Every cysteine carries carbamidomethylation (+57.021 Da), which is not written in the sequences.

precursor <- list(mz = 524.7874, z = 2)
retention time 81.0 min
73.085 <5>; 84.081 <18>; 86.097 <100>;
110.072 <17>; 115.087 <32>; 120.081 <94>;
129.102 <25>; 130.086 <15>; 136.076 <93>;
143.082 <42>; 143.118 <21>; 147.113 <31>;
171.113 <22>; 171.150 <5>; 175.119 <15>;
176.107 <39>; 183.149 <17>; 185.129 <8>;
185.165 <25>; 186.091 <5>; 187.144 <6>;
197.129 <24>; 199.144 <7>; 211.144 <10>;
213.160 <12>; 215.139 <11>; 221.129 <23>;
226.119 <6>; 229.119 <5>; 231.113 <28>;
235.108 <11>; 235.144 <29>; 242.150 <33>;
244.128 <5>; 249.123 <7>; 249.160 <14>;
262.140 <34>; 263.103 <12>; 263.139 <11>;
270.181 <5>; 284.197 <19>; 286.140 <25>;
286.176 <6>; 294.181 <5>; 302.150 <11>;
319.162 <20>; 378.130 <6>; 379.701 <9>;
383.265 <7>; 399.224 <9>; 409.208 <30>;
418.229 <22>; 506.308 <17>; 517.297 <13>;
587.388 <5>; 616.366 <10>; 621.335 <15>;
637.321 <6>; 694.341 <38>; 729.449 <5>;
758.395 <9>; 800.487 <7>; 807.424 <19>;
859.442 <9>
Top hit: AAVLGLDFDK (0.99)
Modifications: none | Formula: C48H77N11O15 | Calculated monoisotopic mass: 1047.5601 Da | Precursor mass error: +0.2 ppm | Bonds covered: 7 of 9 | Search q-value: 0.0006 | Neutral mass: 1047.560 Da
Assigned peaks: immonium K-NH3 = 84.081, immonium L/I = 86.097, a2+ = 115.087, immonium F = 120.081, y1-H2O+ = 129.102, y1-NH3+ = 130.086, b2+ = 143.082, internal AV-CO = 143.118, y1+ = 147.113, internal AV = 171.113, internal VL-CO = 185.165, internal VL = 213.160, internal LD = 229.119, internal DF-CO = 235.108, b3+ = 242.150, y2-H2O+ = 244.128, y2+ = 262.140, internal DF = 263.103, internal VLG = 270.181, internal AVL = 284.197, internal GLD = 286.140, y5++ = 319.162, internal DFD = 378.130, internal VLGL = 383.265, internal LGLD = 399.224, y3+ = 409.208, y5+ = 637.321, y6+ = 694.341, y7+ = 807.424

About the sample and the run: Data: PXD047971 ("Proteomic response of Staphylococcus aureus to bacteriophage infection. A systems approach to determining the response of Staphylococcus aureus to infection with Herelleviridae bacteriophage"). Species: Staphylococcus aureus. Conditions of this sample: strain: SA191REV (sequence type 239); material: cells; medium: LB. Digestion protease: trypsin. Recorded on Q Exactive HF.